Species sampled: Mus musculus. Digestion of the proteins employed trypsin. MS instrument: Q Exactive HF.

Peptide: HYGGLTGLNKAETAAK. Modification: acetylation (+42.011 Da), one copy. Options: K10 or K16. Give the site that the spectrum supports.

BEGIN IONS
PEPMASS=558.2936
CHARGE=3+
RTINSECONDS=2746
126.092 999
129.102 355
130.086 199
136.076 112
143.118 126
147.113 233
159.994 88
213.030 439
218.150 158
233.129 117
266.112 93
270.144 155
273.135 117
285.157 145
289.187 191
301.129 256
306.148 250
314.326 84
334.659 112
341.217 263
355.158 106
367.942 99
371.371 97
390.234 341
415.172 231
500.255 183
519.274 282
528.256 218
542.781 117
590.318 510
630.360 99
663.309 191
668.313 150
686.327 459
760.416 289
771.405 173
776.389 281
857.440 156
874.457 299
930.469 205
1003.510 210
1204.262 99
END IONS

The modification is assigned to K10: HYGGLTGLNK(ac)AETAAK. The ions y4 at 390.234, y5 at 519.274 and y6 at 590.318 fit K10 and not K16.

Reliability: very high, 99%
Annotation: immonium K(ac)-NH3 at 126.09, y1-H2O at 129.10, y1-NH3 at 130.09, immonium Y at 136.08, immonium K(ac) at 143.12, y1 at 147.11, y2 at 218.15, a2 at 273.14, internal NK(ac) at 285.16, y3 at 289.19, b2 at 301.13, b6-H2O 2+ at 306.15, b7-H2O 2+ at 334.66, y4 at 390.23, b4 at 415.17, y5 at 519.27, b5 at 528.26, y6 at 590.32, b7-H2O at 668.31, b7 at 686.33, y7 at 760.42, y8-NH3 at 857.44, y8 at 874.46